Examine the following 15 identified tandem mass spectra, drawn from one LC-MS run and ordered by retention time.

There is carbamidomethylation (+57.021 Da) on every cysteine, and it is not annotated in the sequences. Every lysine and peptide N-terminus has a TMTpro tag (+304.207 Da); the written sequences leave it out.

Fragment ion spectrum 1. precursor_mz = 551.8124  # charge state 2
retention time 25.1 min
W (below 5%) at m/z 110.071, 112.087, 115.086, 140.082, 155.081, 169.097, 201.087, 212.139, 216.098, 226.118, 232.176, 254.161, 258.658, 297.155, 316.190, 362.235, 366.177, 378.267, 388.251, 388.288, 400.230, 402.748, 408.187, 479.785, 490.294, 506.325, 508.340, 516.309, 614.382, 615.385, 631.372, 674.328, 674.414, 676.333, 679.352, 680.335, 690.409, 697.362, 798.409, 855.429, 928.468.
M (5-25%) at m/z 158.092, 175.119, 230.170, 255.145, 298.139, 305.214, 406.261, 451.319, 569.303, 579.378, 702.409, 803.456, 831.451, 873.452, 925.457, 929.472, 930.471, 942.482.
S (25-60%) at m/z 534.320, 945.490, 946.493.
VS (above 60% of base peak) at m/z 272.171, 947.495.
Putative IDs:
1) TQPAEPR, 99%
Modifications: only the fixed ones
Interpreted peaks: 112.09 immonium R-NH3, 158.09 y1-NH3, 169.10 int(PA), 175.12 y1, 201.09 int(AE), 226.12 int(QP), 254.16 y2-H2O, 255.15 y2-NH3, 272.17 y2, 297.16 int(QPA), 298.14 int(PAE), 305.21 whole tag, 378.27 a1, 406.26 b1, 506.33 a2, 516.31 b2-H2O, 534.32 b2, 569.30 y5, 631.37 b3, 674.41 a4, 679.35 y6-H2O, 680.34 y6-NH3, 697.36 y6, 702.41 b4, 803.46 a5, 831.45 b5

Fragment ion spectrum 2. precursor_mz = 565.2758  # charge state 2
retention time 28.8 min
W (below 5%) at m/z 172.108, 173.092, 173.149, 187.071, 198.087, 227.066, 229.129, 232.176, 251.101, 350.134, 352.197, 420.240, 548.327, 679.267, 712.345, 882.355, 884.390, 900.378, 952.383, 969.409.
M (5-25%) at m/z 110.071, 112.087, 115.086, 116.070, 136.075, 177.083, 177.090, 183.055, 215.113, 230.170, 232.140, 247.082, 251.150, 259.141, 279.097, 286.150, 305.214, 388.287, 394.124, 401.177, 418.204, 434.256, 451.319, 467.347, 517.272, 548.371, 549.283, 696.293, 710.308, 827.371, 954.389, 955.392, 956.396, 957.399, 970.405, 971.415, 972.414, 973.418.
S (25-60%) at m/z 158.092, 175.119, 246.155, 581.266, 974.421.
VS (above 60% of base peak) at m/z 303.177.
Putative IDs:
1) EDYDAGR, 99%
Modifications: only the fixed ones
Interpreted peaks: 112.09 immonium R-NH3, 136.08 immonium Y, 158.09 y1-NH3, 175.12 y1, 187.07 int(DA), 215.11 y2-NH3, 232.14 y2, 251.10 int(DY-CO), 279.10 int(DY), 286.15 y3-NH3, 303.18 y3, 305.21 whole tag, 350.13 int(YDA), 394.12 int(DYD), 401.18 y4-NH3, 418.20 y4, 434.26 b1, 549.28 b2, 581.27 y5, 679.27 y6-NH3, 696.29 y6, 712.35 b3, 827.37 b4

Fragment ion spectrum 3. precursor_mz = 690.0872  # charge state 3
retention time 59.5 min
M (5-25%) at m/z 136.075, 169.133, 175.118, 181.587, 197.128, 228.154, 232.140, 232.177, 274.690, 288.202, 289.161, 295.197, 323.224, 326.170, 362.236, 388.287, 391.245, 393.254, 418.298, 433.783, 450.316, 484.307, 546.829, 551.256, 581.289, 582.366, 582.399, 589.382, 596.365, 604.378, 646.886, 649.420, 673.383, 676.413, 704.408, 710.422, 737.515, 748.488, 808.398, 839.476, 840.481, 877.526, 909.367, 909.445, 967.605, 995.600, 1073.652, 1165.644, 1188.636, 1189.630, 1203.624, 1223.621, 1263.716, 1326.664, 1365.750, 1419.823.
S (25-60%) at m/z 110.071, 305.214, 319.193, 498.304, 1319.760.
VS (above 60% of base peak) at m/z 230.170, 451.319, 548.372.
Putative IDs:
1) KEEPVEVTPK, 99%
Modifications: only the fixed ones
Interpreted peaks: 274.69 y2++, 305.21 whole tag, 326.17 int(EPV), 433.78 b2++, 451.32 y1, 498.30 b3++, 546.83 b4++, 548.37 y2, 596.37 b5++, 649.42 y3, 710.42 b7++, 737.52 b1, 748.49 y4, 877.53 y5, 967.61 a3, 995.60 b3, 1073.65 y7, 1419.82 b7

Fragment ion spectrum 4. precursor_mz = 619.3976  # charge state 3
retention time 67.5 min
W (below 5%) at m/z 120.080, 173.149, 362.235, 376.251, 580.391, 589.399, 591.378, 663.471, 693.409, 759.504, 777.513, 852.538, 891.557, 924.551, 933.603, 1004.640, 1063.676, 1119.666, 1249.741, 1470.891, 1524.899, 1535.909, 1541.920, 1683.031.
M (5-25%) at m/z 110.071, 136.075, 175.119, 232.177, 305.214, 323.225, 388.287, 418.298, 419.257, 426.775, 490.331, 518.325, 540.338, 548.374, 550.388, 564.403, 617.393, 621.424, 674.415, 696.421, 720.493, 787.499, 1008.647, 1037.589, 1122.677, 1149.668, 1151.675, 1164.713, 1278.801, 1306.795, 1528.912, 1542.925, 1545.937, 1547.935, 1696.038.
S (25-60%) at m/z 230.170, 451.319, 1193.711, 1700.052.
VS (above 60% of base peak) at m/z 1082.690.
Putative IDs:
1) KDINNIVK, 99%
Modifications: only the fixed ones
Interpreted peaks: 305.21 whole tag, 426.78 b2++, 451.32 y1, 540.34 b4++, 550.39 y2, 663.47 y3, 759.50 y4-H2O, 777.51 y4, 852.54 b2, 891.56 y5, 1004.64 y6, 1119.67 y7, 1193.71 b5, 1278.80 a6, 1306.80 b6

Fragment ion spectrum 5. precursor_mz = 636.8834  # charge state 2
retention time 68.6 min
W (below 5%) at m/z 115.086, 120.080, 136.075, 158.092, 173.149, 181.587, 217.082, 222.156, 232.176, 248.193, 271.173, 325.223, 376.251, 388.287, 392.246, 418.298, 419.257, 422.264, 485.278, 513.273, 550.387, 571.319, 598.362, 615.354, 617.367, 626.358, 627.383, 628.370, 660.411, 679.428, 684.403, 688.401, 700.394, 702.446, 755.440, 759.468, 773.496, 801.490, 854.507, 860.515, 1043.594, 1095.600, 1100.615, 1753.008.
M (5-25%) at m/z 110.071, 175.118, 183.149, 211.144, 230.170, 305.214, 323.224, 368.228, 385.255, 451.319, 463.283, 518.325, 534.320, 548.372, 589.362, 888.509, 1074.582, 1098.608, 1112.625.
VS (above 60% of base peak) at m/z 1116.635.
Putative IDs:
1) NVALGEPLR, 99%
Modifications: only the fixed ones
Interpreted peaks: 158.09 y1-NH3, 175.12 y1, 271.17 y2-NH3, 305.21 whole tag, 368.23 y3-NH3, 385.26 y3, 419.26 b1, 518.33 b2, 571.32 y5, 589.36 b3, 628.37 parent-NH3++, 684.40 y6, 702.45 b4, 755.44 y7, 759.47 b5, 854.51 y8, 860.52 a6, 888.51 b6

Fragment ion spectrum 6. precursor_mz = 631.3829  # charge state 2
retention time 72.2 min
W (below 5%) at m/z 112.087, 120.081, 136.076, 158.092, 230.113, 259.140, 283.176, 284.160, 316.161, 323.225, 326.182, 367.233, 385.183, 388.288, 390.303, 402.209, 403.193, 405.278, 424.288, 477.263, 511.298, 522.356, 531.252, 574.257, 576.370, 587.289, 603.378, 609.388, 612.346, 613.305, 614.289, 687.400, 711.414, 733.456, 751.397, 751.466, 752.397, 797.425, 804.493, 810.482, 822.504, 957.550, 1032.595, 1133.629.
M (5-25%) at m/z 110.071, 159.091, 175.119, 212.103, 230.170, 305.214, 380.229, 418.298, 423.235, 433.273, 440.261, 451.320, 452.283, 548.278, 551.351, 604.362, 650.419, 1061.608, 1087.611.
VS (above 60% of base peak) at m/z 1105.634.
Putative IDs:
1) FVVTAPPAR, 99%
Modifications: only the fixed ones
Interpreted peaks: 112.09 immonium R-NH3, 120.08 immonium F, 158.09 y1-NH3, 175.12 y1, 305.21 whole tag, 326.18 y3-NH3, 423.24 y4-NH3, 424.29 a1, 440.26 y4, 452.28 b1, 511.30 y5, 551.35 b2, 612.35 y6, 650.42 b3, 711.41 y7, 733.46 b4-H2O, 751.47 b4, 804.49 b5-H2O, 810.48 y8, 822.50 b5

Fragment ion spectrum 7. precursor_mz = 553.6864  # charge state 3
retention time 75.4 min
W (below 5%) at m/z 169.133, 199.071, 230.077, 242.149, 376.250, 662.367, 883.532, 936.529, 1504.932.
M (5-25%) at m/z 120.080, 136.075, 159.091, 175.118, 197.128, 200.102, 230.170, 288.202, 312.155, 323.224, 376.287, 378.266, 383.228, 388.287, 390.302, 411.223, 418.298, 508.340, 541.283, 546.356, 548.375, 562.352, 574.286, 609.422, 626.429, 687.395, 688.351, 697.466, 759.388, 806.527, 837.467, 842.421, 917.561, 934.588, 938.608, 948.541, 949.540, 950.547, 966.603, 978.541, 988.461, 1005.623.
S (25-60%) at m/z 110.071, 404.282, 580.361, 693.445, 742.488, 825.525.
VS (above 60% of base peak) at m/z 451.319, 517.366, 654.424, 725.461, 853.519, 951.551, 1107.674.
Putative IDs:
1) VLHAQILEK, 99%
Modifications: only the fixed ones
Interpreted peaks: 110.07 immonium H, 200.10 int(AQ), 242.15 int(QI), 376.29 a1, 404.28 b1, 451.32 y1, 517.37 b2, 562.35 y2-H2O, 580.36 y2, 626.43 a3, 654.42 b3, 693.45 y3, 697.47 a4, 725.46 b4, 806.53 y4, 825.53 a5, 853.52 b5, 917.56 y5-NH3, 934.59 y5, 938.61 a6, 966.60 b6, 1005.62 y6

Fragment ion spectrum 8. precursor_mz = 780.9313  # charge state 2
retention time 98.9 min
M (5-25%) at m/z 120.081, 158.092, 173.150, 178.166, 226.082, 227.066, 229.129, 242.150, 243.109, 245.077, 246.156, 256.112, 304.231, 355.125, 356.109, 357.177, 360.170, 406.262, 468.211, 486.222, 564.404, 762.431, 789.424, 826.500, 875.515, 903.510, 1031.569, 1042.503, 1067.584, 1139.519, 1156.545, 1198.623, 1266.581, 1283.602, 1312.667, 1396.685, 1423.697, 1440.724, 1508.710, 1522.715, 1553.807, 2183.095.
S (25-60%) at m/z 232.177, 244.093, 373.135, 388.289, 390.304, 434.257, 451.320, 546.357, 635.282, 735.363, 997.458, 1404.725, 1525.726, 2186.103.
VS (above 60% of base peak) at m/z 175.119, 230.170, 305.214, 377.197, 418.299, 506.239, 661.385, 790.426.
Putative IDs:
1) EWDFDLK, 90%
Modifications: only the fixed ones
Interpreted peaks: 120.08 immonium F, 305.21 whole tag, 406.26 a1, 434.26 b1, 451.32 y1, 564.40 y2, 735.36 b3, 826.50 y4, 997.46 b5
Apparently also in the isolation window: LQDEIQNMKEEMAR [z=3] - 175.12 y1, 246.16 y2, 377.20 y3, 506.24 y4, 546.36 b2, 635.28 y5, 661.39 b3, 790.43 b4, 903.51 b5, 1031.57 b6, 1067.58 y6, 1198.62 y7, 1312.67 y8, 1440.72 y9, 1553.81 y10

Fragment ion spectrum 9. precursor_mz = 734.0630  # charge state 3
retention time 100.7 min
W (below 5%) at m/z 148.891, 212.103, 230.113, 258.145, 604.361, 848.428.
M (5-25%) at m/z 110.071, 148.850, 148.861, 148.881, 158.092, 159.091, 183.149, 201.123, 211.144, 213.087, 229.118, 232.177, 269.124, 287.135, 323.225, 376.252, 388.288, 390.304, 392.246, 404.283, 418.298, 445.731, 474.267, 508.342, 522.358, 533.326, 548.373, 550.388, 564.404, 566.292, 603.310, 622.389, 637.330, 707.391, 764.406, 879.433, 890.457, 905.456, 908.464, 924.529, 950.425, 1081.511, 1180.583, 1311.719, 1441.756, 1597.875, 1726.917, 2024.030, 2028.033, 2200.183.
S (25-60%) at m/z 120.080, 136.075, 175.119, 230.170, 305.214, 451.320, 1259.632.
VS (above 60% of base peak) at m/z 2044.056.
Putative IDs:
1) LFGYRPLVTMDEAVER, 90%
Modifications: only the fixed ones
Interpreted peaks: 120.08 immonium F, 136.08 immonium Y, 158.09 y1-NH3, 175.12 y1, 287.14 y2-NH3, 305.21 whole tag, 390.30 a1, 418.30 b1, 474.27 y4, 603.31 y5, 622.39 b3, 924.53 b5-NH3, 950.43 y8, 1259.63 y11, 1597.88 b11, 1726.92 b12, 2200.18 parent

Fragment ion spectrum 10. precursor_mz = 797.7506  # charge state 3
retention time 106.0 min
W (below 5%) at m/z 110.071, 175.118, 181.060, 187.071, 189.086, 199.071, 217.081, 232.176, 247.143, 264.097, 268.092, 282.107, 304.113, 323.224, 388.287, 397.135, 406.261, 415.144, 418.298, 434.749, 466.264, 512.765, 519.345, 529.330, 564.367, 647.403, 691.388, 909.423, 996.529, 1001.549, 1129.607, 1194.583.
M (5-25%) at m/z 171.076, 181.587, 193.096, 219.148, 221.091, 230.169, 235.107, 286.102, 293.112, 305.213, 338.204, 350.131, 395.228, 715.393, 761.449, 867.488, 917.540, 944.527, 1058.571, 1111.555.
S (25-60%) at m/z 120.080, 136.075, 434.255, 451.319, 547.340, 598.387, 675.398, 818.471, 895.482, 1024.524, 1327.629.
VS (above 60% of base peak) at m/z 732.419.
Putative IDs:
1) ELQGYESTDFVGYFK, 99%
Modifications: only the fixed ones
Interpreted peaks: 120.08 immonium F, 136.08 immonium Y, 171.08 int(ST-H2O), 189.09 int(ST), 193.10 int(GY-CO), 199.07 int(ES-H2O), 217.08 int(ES), 219.15 int(FV-CO), 221.09 int(GY), 247.14 int(FV), 286.10 int(STD-H2O), 293.11 int(YE), 304.11 int(STD), 305.21 whole tag, 350.13 int(GYE), 406.26 a1, 434.26 b1, 451.32 y1, 519.35 a2, 529.33 b2-H2O, 547.34 b2, 598.39 y2, 647.40 a3, 675.40 b3, 715.39 b4-NH3, 732.42 b4, 761.45 y3, 818.47 y4, 867.49 a5, 895.48 b5, 917.54 y5, 996.53 a6, 1024.52 b6, 1111.56 b7, 1194.58 b8-H2O, 1327.63 b9

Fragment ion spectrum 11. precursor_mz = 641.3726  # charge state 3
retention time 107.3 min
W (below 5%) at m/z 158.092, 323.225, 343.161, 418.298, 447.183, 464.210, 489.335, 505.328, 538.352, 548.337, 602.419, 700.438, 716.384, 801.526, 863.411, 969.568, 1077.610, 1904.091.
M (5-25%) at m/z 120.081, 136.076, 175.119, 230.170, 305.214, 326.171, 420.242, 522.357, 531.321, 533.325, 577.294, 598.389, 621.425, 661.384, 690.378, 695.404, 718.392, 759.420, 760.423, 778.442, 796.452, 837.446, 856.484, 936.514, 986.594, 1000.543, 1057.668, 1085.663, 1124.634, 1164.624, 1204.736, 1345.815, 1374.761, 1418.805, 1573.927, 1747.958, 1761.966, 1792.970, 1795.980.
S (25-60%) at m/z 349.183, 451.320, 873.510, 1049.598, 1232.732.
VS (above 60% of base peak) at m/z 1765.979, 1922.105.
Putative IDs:
1) SRPLDLVFIIDSSR, 99%
Modifications: only the fixed ones
Interpreted peaks: 120.08 immonium F, 158.09 y1-NH3, 175.12 y1, 305.21 whole tag, 326.17 int(PLD), 349.18 y3, 447.18 y4-NH3, 464.21 y4, 531.32 b2-NH3, 577.29 y5, 690.38 y6, 837.45 y7, 856.48 b5-NH3, 873.51 b5, 936.51 y8, 969.57 b6-NH3, 986.59 b6, 1049.60 y9, 1057.67 a7, 1085.66 b7, 1164.62 y10, 1204.74 a8, 1232.73 b8, 1345.82 b9, 1374.76 y12, 1573.93 b11, 1922.11 parent
Apparently also in the isolation window: GVSFTFGAEVVAK [z=3] - 451.32 y1, 522.36 y2, 548.34 b3, 621.43 y3, 695.40 b4, 796.45 b5, 1000.54 b7

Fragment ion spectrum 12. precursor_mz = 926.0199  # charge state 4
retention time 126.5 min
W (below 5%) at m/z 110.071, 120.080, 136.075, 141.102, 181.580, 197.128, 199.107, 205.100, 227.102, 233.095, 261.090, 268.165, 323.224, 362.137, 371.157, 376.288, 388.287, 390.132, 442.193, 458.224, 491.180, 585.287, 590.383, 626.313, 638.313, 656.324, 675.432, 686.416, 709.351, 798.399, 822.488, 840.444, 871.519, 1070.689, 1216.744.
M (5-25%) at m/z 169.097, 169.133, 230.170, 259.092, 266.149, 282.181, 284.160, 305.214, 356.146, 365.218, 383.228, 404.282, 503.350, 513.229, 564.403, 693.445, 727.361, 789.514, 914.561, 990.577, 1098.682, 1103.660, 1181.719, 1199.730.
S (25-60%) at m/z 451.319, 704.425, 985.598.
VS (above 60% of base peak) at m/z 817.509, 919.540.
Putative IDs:
1) VVSNLPAITMEEVAPVSVSDAALLAPEEIK, 99%
Modifications: only the fixed ones
Interpreted peaks: 141.10 int(PA-CO), 169.10 int(PA), 169.13 int(PV-CO), 197.13 int(PV), 199.11 int(PE-CO), 205.10 int(TM-CO), 227.10 int(PE), 233.10 int(TM), 259.09 int(EE), 261.09 int(ME), 266.15 int(PVS-H2O), 268.17 int(VAP), 282.18 int(LPA), 284.16 int(PVS), 305.21 whole tag, 356.15 int(PEE), 362.14 int(TME), 376.29 a1, 383.23 int(PAIT), 390.13 int(MEE), 404.28 b1, 451.32 y1, 491.18 int(TMEE), 503.35 b2, 564.40 y2, 585.29 int(PVSVSD), 590.38 b3, 675.43 y3-H2O, 686.42 b4-H2O, 693.45 y3, 704.43 b4, 789.51 a5, 817.51 b5, 822.49 y4, 914.56 b6, 919.54 y5, 985.60 b7, 990.58 y6, 1070.69 a8, 1098.68 b8, 1103.66 y7, 1181.72 b9-H2O, 1199.73 b9, 1216.74 y8

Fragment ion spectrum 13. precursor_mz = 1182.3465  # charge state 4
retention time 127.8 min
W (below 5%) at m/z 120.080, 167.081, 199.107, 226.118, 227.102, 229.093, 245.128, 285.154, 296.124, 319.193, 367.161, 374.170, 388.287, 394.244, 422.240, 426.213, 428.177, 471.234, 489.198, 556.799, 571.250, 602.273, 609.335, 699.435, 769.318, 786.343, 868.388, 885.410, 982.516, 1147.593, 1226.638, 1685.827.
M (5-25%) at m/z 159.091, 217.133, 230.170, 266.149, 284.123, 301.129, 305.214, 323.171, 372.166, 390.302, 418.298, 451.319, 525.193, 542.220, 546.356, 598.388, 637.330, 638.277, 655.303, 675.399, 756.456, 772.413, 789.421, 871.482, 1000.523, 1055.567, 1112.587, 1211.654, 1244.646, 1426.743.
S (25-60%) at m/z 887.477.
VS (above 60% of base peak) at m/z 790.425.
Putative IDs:
1) LQEDPPAGVSGAPSENNIMVWNAVIFGPEGTPFEDGTFK, 90%
Modifications: only the fixed ones
Interpreted peaks: 120.08 immonium F, 159.09 immonium W, 199.11 int(TP), 217.13 int(PF-CO), 226.12 int(PAG), 227.10 int(PE), 229.09 int(NN), 245.13 int(PF), 266.15 int(PPA), 284.12 int(GPE), 285.15 int(NAV), 301.13 int(WN), 305.21 whole tag, 323.17 int(PPAG), 372.17 int(WNA), 374.17 int(PFE), 390.30 a1, 418.30 b1, 422.24 int(PPAGV), 428.18 int(PSEN), 451.32 y1, 471.23 int(VWNA), 489.20 int(PFED), 542.22 int(PSENN), 546.36 b2, 598.39 y2, 655.30 int(PSENNI), 675.40 b3, 699.44 y3, 756.46 y4, 772.41 b4-H2O, 790.43 b4, 871.48 y5, 887.48 b5, 982.52 y6-H2O, 1000.52 y6, 1055.57 b7, 1112.59 b8, 1147.59 y7, 1211.65 b9, 1226.64 y8-H2O, 1244.65 y8, 1426.74 b12, 1685.83 y13

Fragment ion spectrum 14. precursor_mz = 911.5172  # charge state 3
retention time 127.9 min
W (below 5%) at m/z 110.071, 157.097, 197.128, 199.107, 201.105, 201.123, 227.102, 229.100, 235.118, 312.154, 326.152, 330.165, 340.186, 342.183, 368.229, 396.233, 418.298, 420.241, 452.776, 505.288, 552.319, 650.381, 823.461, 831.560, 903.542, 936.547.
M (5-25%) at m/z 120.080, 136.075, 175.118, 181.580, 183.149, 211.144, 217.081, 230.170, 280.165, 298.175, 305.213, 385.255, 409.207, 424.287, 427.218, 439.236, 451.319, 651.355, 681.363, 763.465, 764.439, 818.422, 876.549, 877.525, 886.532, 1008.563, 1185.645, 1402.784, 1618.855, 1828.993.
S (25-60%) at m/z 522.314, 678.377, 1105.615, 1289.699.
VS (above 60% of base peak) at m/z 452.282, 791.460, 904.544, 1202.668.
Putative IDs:
1) FPELLPLSELSPPMLIEHPLR, 99%
Modifications: only the fixed ones
Interpreted peaks: 110.07 immonium H, 120.08 immonium F, 175.12 y1, 183.15 int(LP-CO), 199.11 int(PE-CO), 201.11 int(PM-CO), 201.12 int(LS), 211.14 int(LP), 217.08 int(SE), 227.10 int(PE), 229.10 int(PM), 235.12 int(HP), 280.17 int(PLS-H2O), 298.18 int(PLS), 305.21 whole tag, 312.15 int(LSE-H2O), 326.15 int(PPM), 330.17 int(LSE), 340.19 int(PEL), 342.18 int(PML), 368.23 y3-NH3, 385.26 y3, 424.29 a1, 427.22 int(PLSE), 439.24 int(PPML), 452.28 b1, 505.29 y4-NH3, 522.31 y4, 552.32 int(PPMLI), 650.38 a3, 651.36 y5, 678.38 b3, 681.36 int(PPMLIE), 763.47 a4, 764.44 y6, 791.46 b4, 876.55 a5, 877.53 y7, 886.53 b5-H2O, 904.54 b5, 1008.56 y8, 1105.62 y9, 1185.65 y10-NH3, 1202.67 y10, 1289.70 y11, 1402.78 y12, 1618.86 y14, 1828.99 y16

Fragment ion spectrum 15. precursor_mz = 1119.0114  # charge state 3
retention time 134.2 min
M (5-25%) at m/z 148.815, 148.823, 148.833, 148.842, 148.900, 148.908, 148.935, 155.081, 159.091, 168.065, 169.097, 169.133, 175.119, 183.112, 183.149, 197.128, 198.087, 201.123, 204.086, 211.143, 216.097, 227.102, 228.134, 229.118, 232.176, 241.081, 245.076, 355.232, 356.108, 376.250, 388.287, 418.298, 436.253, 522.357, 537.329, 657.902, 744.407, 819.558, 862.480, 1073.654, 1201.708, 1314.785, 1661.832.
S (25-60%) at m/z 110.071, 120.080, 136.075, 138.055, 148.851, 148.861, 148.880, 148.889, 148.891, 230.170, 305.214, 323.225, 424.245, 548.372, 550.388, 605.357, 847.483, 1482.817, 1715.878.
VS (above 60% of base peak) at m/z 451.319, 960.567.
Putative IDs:
1) ATQIELLQLLVQIAAENNLGVGVIVK, 90%
Modifications: only the fixed ones
Interpreted peaks: 305.21 whole tag, 355.23 int(LLQ), 376.25 b1, 451.32 y1, 550.39 y2, 605.36 b3, 819.56 y5, 847.48 b5, 960.57 b6, 1073.65 b7, 1201.71 b8, 1314.79 b9

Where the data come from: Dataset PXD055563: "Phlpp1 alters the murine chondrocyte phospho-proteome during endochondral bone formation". Organism(s): Mus musculus. The study asks whether the phosphatases Phlpp1 and Phlpp2 regulate endochondral ossification and how their loss changes chondrocyte signaling. Chondrocytes from wild type, Phlpp1-/-, Phlpp2-/- and Phlpp1/2 double knockout mice were profiled by TMTpro-multiplexed total and phospho-proteomics, alongside transcriptomics. The sample: material: chondrocytes; extract: total protein (unenriched); fraction: 03. Digestion enzyme: trypsin. Analysis was carried out on Orbitrap Fusion Lumos.